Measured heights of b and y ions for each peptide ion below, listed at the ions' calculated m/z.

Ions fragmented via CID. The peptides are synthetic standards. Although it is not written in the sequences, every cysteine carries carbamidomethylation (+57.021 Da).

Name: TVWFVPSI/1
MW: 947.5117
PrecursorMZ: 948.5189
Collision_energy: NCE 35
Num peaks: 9
316.187 4 y3
387.203 5 b3
415.255 3 y4
534.271 20 b4
562.324 2 y5
633.340 100 b5
730.392 3 b6
748.403 6 y6
817.424 4 b7

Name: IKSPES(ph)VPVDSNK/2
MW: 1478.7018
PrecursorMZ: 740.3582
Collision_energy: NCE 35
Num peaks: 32
242.186 12 b2
261.156 3 y2
329.218 15 b3
330.172 2 y6++
348.188 15 y3
379.706 3 y7++
411.194 3 b7++
426.271 2 b4
459.720 2 b8++
463.215 11 y4
509.254 2 b9++
527.726 9 y9++
555.314 5 b5
562.283 3 y5
566.768 6 b10++
576.253 5 y10++
610.284 1 b11++
619.769 17 y11++
659.336 91 y6
667.305 7 b12++
683.816 12 y12++
722.312 100 b6
758.404 11 y7
821.380 17 b7
925.403 7 y8
1017.502 2 b9
1054.445 9 y9
1132.529 10 b10
1151.498 23 y10
1219.561 1 b11
1238.530 22 y11
1333.604 4 b12

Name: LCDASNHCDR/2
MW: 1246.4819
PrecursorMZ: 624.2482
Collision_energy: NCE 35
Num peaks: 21
175.119 9 y1
274.122 12 b2
290.146 15 y2
389.149 21 b3
394.659 6 y6++
399.664 6 b7++
430.177 36 y7++
450.177 42 y3
460.186 6 b4
479.679 6 b8++
487.691 33 y8++
537.192 6 b9++
567.706 100 y9++
587.235 45 y4
701.278 42 y5
788.310 79 y6
798.320 21 b7
859.348 64 y7
958.351 21 b8
974.374 76 y8
1073.378 39 b9

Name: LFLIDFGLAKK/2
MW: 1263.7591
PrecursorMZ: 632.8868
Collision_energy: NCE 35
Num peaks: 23
261.160 98 b2
275.208 2 y2
332.213 3 y6++
346.245 6 y3
374.244 38 b3
446.269 5 y8++
459.329 10 y4
487.328 21 b4
502.811 100 y9++
516.350 16 y5
559.834 14 b10++
576.345 79 y10++
602.355 39 b5
663.419 58 y6
749.423 2 b6
778.446 72 y7
806.445 17 b7
891.530 66 y8
919.529 4 b8
990.566 5 b9
1004.614 49 y9
1118.661 6 b10
1151.682 2 y10

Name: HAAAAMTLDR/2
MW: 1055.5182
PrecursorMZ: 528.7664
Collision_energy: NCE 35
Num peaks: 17
175.119 4 y1
209.103 36 b2
280.140 7 b3
351.178 9 b4
403.230 2 y3
422.215 8 b5
460.237 6 y9++
504.278 6 y4
553.255 4 b6
635.318 12 y5
654.303 3 b7
706.355 21 y6
767.387 1 b8
777.392 34 y7
848.429 100 y8
882.414 8 b9
919.467 29 y9

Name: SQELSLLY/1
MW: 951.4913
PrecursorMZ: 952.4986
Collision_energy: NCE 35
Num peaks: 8
345.140 2 b3
458.225 8 b4
495.281 1 y4
545.257 5 b5
608.365 2 y5
658.341 37 b6
737.408 3 y6
771.425 100 b7

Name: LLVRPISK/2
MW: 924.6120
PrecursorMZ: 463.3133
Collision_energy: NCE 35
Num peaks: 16
147.113 8 y1
227.175 25 b2
234.145 16 y2
326.244 2 b3
347.229 1 y3
350.229 12 y6++
390.261 5 b7++
406.771 28 y7++
444.282 16 y4
482.345 17 b4
579.398 2 b5
600.383 21 y5
692.482 42 b6
699.451 100 y6
779.514 39 b7
812.535 12 y7

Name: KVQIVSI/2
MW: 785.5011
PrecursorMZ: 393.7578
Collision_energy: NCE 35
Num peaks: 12
132.102 11 y1
219.134 68 y2
228.171 3 b2
284.694 2 b5++
318.202 13 y3
328.211 6 b6++
356.229 25 b3
431.286 22 y4
469.313 17 b4
559.345 5 y5
568.382 100 b5
655.414 34 b6

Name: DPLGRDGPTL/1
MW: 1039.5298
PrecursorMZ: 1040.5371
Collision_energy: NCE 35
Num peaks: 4
539.294 3 b5
654.321 2 b6
828.457 3 y8
925.510 100 y9

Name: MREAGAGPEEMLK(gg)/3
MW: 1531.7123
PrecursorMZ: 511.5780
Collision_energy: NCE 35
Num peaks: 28
187.624 2 y2++
261.156 47 y1
288.149 1 b2
308.647 2 b6++
337.158 3 b7++
374.240 15 y2
382.186 2 y5++
385.684 2 b8++
417.191 10 b3
430.713 20 y6++
450.206 9 b9++
459.223 16 y7++
488.229 3 b4
494.742 4 y8++
505.280 23 y3
523.253 2 y9++
545.250 2 b5
558.771 2 y10++
580.247 27 b11++
616.287 13 b6
623.293 12 y11++
634.323 5 y4
636.789 100 b12++
673.309 10 b7
701.343 1 y12++
763.365 1 y5
860.418 4 y6
917.440 1 y7

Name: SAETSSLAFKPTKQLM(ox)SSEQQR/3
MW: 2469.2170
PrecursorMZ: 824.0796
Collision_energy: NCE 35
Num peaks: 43
288.119 3 b3
303.178 1 y2
389.167 6 b4
431.236 9 y3
476.199 3 b5
497.735 3 y8++
511.761 3 b10++
560.279 9 y4
561.764 3 y9++
563.231 6 b6
610.812 3 b12++
625.812 7 y10++
647.311 12 y5
674.859 6 b13++
676.315 9 b7
724.862 88 y12++
734.343 32 y6
738.888 13 b14++
747.352 13 b8
788.909 46 y13++
795.430 21 b15++
862.443 66 y14++
868.948 7 b16++
881.378 28 y7
894.420 7 b9
897.962 100 y15++
912.464 4 b17++
954.504 50 y16++
955.980 13 b18++
994.462 16 y8
998.020 50 y17++
1020.501 12 b19++
1022.515 3 b10
1041.536 50 y18++
1084.531 7 b20++
1092.060 51 y19++
1119.568 3 b11
1122.521 13 y9
1148.560 13 b21++
1156.581 28 y20++
1220.616 3 b12
1348.711 7 b13
1448.716 4 y12

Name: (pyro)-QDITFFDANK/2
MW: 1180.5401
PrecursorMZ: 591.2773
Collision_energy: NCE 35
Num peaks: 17
227.066 2 b2
261.156 9 y2
297.648 4 y5++
332.193 23 y3
340.150 15 b3
371.182 2 y6++
421.706 9 y7++
441.198 68 b4
447.220 100 y4
478.248 29 y8++
535.761 6 y9++
735.335 81 b6
741.357 72 y6
842.404 42 y7
850.362 7 b7
921.399 11 b8
1035.442 8 b9